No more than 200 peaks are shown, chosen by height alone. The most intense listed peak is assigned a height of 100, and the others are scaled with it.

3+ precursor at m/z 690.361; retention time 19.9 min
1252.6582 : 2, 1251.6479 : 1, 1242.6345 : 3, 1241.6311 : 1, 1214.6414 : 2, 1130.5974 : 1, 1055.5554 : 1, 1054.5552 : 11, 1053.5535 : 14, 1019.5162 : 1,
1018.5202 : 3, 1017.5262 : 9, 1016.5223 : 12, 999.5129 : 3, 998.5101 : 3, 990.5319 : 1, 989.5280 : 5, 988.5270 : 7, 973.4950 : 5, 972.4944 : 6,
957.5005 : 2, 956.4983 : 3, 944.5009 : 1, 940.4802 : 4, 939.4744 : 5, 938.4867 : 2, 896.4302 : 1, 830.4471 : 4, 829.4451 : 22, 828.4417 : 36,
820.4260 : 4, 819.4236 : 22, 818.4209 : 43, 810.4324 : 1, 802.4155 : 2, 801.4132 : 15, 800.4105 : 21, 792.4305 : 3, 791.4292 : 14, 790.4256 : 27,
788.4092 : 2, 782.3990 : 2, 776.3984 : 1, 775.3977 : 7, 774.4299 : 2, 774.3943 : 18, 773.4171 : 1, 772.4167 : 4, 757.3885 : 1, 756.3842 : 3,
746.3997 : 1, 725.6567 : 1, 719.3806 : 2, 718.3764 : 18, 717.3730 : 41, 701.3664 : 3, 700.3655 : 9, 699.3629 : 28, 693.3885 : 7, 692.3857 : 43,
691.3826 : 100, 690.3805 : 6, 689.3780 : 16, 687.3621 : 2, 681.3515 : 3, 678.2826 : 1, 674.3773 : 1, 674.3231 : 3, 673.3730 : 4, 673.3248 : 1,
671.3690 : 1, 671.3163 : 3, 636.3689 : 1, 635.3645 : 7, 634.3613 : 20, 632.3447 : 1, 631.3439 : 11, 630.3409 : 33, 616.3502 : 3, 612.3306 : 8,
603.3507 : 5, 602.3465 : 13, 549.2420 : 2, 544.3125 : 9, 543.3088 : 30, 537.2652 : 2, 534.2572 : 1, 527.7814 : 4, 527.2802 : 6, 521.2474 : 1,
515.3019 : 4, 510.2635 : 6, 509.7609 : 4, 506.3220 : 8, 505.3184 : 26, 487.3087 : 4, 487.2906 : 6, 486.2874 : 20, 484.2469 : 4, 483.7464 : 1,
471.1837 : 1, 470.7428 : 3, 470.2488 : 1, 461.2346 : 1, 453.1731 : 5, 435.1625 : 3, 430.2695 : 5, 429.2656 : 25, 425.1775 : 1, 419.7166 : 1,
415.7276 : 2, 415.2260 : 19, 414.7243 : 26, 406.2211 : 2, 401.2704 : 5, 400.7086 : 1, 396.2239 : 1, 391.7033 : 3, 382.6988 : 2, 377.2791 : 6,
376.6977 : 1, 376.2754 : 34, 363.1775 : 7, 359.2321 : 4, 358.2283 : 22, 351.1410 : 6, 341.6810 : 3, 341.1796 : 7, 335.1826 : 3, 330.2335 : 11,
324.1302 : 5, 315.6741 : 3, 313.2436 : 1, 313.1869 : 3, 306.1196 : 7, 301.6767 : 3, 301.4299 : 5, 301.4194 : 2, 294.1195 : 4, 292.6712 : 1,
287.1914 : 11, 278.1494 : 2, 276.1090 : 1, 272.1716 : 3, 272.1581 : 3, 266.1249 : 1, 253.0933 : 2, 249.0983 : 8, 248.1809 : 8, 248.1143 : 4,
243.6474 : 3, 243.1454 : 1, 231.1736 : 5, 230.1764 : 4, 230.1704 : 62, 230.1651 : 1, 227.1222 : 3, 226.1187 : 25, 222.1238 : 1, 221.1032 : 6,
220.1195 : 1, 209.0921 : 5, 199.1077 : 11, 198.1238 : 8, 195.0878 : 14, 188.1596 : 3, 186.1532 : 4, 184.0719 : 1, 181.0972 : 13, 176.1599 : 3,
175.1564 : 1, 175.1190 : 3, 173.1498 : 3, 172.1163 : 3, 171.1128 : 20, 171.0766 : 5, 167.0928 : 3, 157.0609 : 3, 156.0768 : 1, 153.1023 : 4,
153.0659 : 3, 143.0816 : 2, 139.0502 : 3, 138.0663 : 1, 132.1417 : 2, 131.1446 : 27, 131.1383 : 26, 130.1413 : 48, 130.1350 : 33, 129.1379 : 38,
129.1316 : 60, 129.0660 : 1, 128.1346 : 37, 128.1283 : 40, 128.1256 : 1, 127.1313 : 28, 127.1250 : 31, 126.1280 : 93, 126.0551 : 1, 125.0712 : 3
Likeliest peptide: (tmt)-GAAGGSSTPTPQHGEEK(tmt)
Confidence: 99%
Formula: C81[13C]8H143N23[15N]2O31; Intensity explained: 78%; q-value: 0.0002
Annotation: 126.1280 = tag reporter | 127.1250 = tag reporter | 127.1313 = tag reporter | 128.1256 = tag reporter | 128.1283 = tag reporter | 128.1346 = tag reporter | 129.0660 = internal-AG | 129.1316 = tag reporter | 129.1379 = tag reporter | 130.1350 = tag reporter | 130.1413 = tag reporter | 131.1383 = tag reporter | 131.1446 = tag reporter | 132.1417 = tag reporter isotope | 143.0816 = internal-AA | 167.0928 = internal-HG-CO | 171.1128 = internal-TP-CO | 172.1163 = internal-TP-CO isotope | 181.0972 = internal-TP-H2O | 195.0878 = internal-HG | 198.1238 = internal-PQ-CO | 199.1077 = internal-TP | 226.1187 = internal-PQ | 227.1222 = internal-PQ isotope | 230.1704 = cleaved tag | 231.1736 = cleaved tag isotope | 266.1249 = internal-QH | 287.1914 = b1 | 306.1196 = internal-HGE-H2O | 324.1302 = internal-HGE | 330.2335 = a2 | 358.2283 = b2 | 359.2321 = b2 isotope | 363.1775 = internal-PQH | 376.2754 = y1 | 377.2791 = y1 isotope | 401.2704 = a3 | 414.7243 = y5++ | 415.2260 = y5++ isotope | 415.7276 = y5++ 2nd isotope | 429.2656 = b3 | 430.2695 = b3 isotope | 453.1731 = internal-HGEE | 486.2874 = b4 | 487.2906 = b4 isotope | 487.3087 = y2-H2O | 505.3184 = y2 | 506.3220 = y2 isotope | 527.2802 = y7++ | 527.7814 = y7++ isotope | 543.3088 = b5 | 544.3125 = b5 isotope | 549.2420 = internal-PQHGE | 602.3465 = a6 | 603.3507 = a6 isotope | 612.3306 = b6-H2O | 616.3502 = y3-H2O | 630.3409 = b6 | 631.3439 = b6 isotope | 632.3447 = b6 2nd isotope | 634.3613 = y3 | 635.3645 = y3 isotope | 636.3689 = y3 2nd isotope | 673.3730 = y4-H2O | 674.3773 = y4-H2O isotope | 678.2826 = internal-PQHGEE | 689.3780 = a7 | 690.3805 = a7 isotope | 699.3629 = b7-H2O | 700.3655 = b7-H2O isotope | 701.3664 = b7-H2O 2nd isotope | 717.3730 = b7 | 718.3764 = b7 isotope | 719.3806 = b7 2nd isotope | 790.4256 = a8 | 791.4292 = a8 isotope | 792.4305 = a8 2nd isotope | 800.4105 = b8-H2O | 801.4132 = b8-H2O isotope | 802.4155 = b8-H2O 2nd isotope | 810.4324 = y5-H2O | 818.4209 = b8 | 819.4236 = b8 isotope | 820.4260 = b8 2nd isotope | 828.4417 = y5 | 829.4451 = y5 isotope | 830.4471 = y5 2nd isotope | 938.4867 = y6-H2O | 939.4744 = y6-NH3 | 940.4802 = y6-NH3 isotope | 956.4983 = y6 | 957.5005 = y6 isotope | 988.5270 = a10 | 989.5280 = a10 isotope | 990.5319 = a10 2nd isotope | 998.5101 = b10-H2O | 999.5129 = b10-H2O isotope | 1016.5223 = b10 | 1017.5262 = b10 isotope | 1053.5535 = y7 | 1054.5552 = y7 isotope | 1055.5554 = y7 2nd isotope | 1241.6311 = b12 | 1251.6479 = y9

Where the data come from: The sample material stems from Mus musculus. Recorded for this sample: run type: fraction series; material: hippocampus; time: 12 months of age; extract: RIPA-insoluble fraction (8 M urea, 2% SDS); tmt mix: wild type and N40K transgenic; fraction: 25. The peptides come from proteins digested with trypsin. Instrument: Q Exactive HF, HCD.